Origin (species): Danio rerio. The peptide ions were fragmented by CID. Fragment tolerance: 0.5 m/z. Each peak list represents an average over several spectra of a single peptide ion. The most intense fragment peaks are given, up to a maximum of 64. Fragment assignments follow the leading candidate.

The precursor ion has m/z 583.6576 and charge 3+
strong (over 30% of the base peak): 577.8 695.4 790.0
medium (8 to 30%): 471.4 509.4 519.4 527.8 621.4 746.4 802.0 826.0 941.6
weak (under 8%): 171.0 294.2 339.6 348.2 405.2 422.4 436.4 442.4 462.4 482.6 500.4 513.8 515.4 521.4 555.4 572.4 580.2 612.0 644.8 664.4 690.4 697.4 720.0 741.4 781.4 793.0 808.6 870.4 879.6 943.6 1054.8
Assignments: y2 = 294.2 | y3 = 422.4 | y4 = 509.4 | y5 = 695.4 | y6 = 808.6 | y7 = 879.6 | y12(2+) = 746.4 | y13(2+) = 790.0 | b5 = 500.4 | b9 = 941.6 | b9(2+) = 471.4 | b10 = 1054.8 | b10(2+) = 527.8 | b12(2+) = 664.4 | b14(2+) = 802.0 | b9-H2O(2+) = 462.4 | b11-H2O(2+) = 612.0 | b14-H2O(2+) = 793.0 | precursor-H2O(3+) = 577.8
Proposed peptide: VASLEKIEAIWSQFK [almost certain, 99%]
Molecular formula: C82H129N19O23; Bond coverage: 10 of 14; Residues the ladder does not order: V1-A2, L4-E5, K6-E8